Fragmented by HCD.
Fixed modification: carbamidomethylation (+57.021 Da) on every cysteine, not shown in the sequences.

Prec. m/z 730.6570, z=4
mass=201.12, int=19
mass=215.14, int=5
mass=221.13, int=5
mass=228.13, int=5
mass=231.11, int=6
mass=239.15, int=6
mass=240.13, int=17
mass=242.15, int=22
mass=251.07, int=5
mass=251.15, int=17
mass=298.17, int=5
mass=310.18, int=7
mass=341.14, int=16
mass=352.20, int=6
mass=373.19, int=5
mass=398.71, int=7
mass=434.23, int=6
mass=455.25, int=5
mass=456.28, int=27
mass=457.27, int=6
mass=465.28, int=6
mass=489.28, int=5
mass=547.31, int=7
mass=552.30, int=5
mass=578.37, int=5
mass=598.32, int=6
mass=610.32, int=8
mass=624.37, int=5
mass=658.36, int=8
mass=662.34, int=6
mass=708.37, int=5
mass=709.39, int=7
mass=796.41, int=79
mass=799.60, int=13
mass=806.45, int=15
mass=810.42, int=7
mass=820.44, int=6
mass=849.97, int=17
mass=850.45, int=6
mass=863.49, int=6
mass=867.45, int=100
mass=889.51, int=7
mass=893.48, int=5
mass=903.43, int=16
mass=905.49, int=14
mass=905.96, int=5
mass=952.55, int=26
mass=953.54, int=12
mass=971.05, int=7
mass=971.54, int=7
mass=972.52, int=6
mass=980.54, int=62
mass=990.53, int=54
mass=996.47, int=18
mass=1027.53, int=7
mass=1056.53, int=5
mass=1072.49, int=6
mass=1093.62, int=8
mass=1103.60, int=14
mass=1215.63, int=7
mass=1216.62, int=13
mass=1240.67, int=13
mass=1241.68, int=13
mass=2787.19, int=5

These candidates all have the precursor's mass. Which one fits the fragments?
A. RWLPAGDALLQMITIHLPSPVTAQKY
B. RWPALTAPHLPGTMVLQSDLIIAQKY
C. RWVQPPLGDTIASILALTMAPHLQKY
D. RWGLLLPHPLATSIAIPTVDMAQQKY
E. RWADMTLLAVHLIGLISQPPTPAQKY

RWLPAGDALLQMITIHLPSPVTAQKY, labeled A.

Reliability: secure
Interpreted peaks: 310.18 -> y2, 610.32 -> y5, 709.39 -> y6, 806.45 -> y7, 893.48 -> y8, 990.53 -> y9, 1103.60 -> y10, 552.30 -> y10^2, 1240.67 -> y11, 849.97 -> y15^2, 456.28 -> b3, 624.37 -> b5, 796.41 -> b7, 398.71 -> b7^2, 867.45 -> b8, 434.23 -> b8^2, 980.54 -> b9, 1093.62 -> b10, 547.31 -> b10^2, 1241.68 -> b23^2, 972.52 -> y9-H2O, 905.49 -> y16-NH3^2, 201.12 -> VT internal, 215.14 -> IT internal, 242.15 -> LQ internal, 251.15 -> IH internal, 341.14 -> PAGD internal, 352.20 -> TIH internal, 373.19 -> LQM internal, 465.28 -> ITIH internal